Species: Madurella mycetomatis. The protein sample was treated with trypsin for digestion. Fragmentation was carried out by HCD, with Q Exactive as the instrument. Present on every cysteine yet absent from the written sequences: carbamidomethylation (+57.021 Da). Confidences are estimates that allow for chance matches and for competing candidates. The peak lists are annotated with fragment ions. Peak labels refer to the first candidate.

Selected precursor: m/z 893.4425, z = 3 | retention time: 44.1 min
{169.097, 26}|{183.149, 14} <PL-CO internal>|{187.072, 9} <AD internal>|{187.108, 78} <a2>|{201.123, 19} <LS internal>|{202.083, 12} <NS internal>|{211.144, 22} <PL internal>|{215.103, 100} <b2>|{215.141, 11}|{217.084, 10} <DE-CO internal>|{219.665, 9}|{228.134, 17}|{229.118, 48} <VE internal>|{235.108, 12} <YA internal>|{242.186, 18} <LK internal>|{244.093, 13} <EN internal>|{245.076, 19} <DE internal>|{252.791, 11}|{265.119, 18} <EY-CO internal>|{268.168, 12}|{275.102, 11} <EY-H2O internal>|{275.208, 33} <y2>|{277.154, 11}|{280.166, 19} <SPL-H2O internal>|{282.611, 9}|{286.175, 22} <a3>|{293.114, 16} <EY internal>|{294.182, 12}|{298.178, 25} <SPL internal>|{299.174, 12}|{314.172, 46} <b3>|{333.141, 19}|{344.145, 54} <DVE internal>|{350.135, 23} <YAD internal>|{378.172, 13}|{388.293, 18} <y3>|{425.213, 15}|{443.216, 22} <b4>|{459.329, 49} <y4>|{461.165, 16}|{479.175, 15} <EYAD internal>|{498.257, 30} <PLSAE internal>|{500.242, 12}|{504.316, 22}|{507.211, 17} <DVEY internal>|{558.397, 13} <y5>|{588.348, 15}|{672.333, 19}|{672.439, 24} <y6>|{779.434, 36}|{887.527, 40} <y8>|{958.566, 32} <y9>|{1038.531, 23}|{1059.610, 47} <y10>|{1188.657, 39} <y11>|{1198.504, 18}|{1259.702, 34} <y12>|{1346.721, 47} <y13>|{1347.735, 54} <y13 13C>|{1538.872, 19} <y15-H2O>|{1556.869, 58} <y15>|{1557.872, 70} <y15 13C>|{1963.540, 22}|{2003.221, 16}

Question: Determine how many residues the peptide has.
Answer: 25 residues.

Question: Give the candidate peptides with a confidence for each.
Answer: VDVEYADENSPLSAETASQNVALKK - 99%

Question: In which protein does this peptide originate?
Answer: glutamine--fructose-6-phosphate transaminase (isomerizing) (MMYC01_206303, A0A175VXW8), residues 212 to 236.

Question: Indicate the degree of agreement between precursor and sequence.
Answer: We calculate m/z 893.4434, so the error is -1.0 ppm.

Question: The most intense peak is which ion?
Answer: That's b2 at m/z 215.103, in other words the first 2 residues (VD), charge 1+.

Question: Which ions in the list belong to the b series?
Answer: b2, b3 and b4.